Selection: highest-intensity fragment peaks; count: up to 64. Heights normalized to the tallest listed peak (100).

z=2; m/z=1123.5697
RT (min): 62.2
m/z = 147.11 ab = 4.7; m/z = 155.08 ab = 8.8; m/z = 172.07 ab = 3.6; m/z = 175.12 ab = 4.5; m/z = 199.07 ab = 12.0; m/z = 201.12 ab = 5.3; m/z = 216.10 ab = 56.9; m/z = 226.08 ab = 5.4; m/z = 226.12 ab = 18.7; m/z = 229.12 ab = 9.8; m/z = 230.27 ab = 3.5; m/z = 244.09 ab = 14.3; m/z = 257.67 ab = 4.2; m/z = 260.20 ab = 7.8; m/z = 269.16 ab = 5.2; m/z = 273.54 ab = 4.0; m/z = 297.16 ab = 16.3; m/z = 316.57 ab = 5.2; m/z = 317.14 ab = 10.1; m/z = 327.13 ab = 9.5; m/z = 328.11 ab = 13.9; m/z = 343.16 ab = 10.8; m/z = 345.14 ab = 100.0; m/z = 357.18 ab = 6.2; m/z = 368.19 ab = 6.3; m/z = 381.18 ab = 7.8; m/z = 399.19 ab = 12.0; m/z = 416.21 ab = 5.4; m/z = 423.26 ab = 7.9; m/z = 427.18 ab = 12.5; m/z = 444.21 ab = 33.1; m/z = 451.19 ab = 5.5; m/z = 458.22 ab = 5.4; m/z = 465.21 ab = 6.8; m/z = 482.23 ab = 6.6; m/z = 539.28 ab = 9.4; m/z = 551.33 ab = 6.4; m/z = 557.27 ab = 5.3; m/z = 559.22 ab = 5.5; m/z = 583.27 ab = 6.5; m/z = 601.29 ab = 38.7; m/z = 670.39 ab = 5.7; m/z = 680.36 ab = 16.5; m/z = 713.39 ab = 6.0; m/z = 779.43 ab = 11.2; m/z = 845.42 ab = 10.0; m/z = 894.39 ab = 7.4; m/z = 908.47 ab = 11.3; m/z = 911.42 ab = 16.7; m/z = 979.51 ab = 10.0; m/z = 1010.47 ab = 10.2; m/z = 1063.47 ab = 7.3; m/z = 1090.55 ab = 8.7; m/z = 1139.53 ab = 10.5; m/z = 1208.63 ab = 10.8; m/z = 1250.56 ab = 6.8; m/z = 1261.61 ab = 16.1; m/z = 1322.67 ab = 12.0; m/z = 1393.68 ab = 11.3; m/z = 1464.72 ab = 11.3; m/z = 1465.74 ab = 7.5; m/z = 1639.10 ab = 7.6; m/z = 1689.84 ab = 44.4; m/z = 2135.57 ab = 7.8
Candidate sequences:
- TNEVLPGAAANTQAEVEQYIK [very strong]
Calculated monoisotopic mass: 2245.1226 Da
Precursor mass error: +1.0 ppm
Intensity explained: 69%
Backbone bonds with an ion: 15 of 20
From protein: Oxygen-dependent choline dehydrogenase (MMYC01_203429, A0A175W912)
Organism: Madurella mycetomatis
Measured neutral mass: 2245.125 Da
Residues whose order the peaks leave open: T1-N2, P6-A8, N11-Q13
Explained peaks: 147.11 is y1, 155.08 is int. PG, 199.07 is b2-NH3, 201.12 is int. EV-CO, 216.10 is b2, 226.08 is int. NE-H2O, 226.12 is int. PGA, 229.12 is int. EV, 244.09 is int. NE, 260.20 is y2, 297.16 is int. PGAA, 317.14 is a3, 327.13 is b3-H2O, 328.11 is b3-NH3, 343.16 is int. NEV, 345.14 is b3, 357.18 is int. VEQ, 368.19 is int. PGAAA, 416.21 is a4, 423.26 is y3, 427.18 is b4-NH3, 444.21 is b4, 482.23 is int. PGAAAN, 539.28 is b5-H2O, 551.33 is y4, 680.36 is y5, 779.43 is y6, 845.42 is y16²⁺, 908.47 is y7, 979.51 is y8, 1090.55 is y9-NH3, 1322.67 is y11, 1393.68 is y12, 1464.72 is y13, 1689.84 is y16

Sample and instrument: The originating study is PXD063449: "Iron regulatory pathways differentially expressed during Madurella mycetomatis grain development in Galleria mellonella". The sample analysed here came from Madurella mycetomatis. The sample: strain: MM55; material: mycelia; treatment: iron limitation; time: 7 days; medium: iron-deplete yeast nitrogen base with glucose and glutamine, pH 6.5; extract: SDS lysate, FASP tryptic digest. Proteolytic enzyme: trypsin. MS/MS on Q Exactive, fragmentation by HCD.